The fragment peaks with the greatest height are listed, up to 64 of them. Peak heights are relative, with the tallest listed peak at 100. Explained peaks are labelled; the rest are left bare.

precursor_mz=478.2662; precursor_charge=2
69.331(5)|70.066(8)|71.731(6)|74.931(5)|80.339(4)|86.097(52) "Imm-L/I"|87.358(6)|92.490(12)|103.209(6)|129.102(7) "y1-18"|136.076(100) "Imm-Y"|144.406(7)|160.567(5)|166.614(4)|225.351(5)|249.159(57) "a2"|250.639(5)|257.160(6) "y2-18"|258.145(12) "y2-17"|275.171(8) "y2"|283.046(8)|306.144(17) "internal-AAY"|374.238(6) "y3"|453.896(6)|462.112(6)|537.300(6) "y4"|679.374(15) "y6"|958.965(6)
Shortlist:
1. YIAAYVQK (confidence 99%)
Monoisotopic mass: 954.5175 Da
Bond coverage: 4 of 7
From protein: Carboxypeptidase B (CPB1, A0A671XNG6)
Position in protein: 407-414
Protein's organism: Sparus aurata
Residues whose order the peaks leave open: Y1-I2, Q7-K8

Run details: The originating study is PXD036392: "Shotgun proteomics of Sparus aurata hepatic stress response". The sample is from Sparus aurata. Proteins were cut into peptides with trypsin. These spectra were measured on Q Exactive.